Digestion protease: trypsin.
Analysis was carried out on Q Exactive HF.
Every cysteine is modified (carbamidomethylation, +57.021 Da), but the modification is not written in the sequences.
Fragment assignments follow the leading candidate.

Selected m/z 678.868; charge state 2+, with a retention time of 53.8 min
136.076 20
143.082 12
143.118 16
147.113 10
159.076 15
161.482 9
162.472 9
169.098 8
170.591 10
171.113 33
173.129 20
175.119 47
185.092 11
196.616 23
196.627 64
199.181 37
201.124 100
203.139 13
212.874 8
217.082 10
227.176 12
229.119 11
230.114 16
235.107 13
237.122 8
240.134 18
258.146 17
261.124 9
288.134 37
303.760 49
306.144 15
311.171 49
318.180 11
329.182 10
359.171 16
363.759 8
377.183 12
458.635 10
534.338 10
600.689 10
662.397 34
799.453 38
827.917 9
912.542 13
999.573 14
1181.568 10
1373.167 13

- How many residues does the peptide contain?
  Length: 11 residues.

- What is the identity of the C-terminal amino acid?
  It is arginine (R).

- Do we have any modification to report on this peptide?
  Negative.

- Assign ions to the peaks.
  y1 = 175.119, y4 = 534.338, y5 = 662.397, y6 = 799.453, y7 = 912.542, y8 = 999.573, b2 = 229.119, a2 = 201.124

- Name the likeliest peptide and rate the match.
  DLESLHQFVLR
Conf.: 0.99
Other candidates: none found

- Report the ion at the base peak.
  m/z 201.124 represents a2, namely the first 2 residues (DL), charge 1+, minus CO.

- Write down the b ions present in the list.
  b2.

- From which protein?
  Thioredoxin domain-containing protein 5 (TXNDC5, F7CZH3), residues 422 to 432.